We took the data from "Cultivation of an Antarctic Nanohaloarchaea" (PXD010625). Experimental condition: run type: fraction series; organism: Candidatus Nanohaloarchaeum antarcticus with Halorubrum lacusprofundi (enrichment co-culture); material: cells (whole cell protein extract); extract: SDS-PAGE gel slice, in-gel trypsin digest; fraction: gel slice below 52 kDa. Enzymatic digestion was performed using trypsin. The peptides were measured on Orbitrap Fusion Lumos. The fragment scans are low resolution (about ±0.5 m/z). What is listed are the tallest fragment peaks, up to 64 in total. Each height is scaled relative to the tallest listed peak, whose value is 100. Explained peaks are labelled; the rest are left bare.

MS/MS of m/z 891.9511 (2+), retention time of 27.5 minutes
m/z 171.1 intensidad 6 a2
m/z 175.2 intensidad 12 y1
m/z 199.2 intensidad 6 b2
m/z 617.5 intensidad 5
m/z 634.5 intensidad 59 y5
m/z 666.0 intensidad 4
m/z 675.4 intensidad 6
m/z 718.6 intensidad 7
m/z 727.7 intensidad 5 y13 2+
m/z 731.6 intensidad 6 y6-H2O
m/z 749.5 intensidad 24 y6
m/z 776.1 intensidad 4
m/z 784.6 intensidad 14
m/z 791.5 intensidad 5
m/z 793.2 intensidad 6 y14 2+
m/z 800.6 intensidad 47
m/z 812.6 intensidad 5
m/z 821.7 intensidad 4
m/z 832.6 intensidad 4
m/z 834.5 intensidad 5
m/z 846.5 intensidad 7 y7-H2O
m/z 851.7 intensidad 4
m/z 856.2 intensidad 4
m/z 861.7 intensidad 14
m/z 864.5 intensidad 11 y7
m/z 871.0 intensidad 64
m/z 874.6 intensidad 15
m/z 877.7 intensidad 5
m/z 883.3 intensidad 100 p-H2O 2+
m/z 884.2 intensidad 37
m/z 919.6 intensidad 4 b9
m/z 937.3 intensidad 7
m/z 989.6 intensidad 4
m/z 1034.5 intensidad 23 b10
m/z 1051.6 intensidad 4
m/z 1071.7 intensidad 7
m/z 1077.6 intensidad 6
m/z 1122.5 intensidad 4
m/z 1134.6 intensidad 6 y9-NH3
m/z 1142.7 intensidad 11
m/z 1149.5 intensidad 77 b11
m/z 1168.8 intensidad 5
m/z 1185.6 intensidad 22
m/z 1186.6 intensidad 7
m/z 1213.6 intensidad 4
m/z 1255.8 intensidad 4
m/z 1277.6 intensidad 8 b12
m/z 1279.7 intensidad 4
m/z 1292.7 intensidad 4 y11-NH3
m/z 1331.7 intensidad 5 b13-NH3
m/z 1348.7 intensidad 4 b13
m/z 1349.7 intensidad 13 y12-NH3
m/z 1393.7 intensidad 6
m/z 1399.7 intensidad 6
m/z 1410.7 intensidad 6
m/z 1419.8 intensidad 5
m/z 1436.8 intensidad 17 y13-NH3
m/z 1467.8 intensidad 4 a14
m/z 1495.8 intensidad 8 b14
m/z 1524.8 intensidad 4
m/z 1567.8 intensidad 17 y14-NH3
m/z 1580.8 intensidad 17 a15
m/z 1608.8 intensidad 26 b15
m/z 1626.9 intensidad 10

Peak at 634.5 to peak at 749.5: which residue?
The match is aspartate (D): gap 115.0, residue mass 115.0.

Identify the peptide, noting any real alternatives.
#1 VVMSGGTMRDDKAFLR (99%)

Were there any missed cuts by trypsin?
2, on the C-terminal side of R9 and K12.

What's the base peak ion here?
m/z 883.3: p-H2O 2+, the whole peptide after loss of water.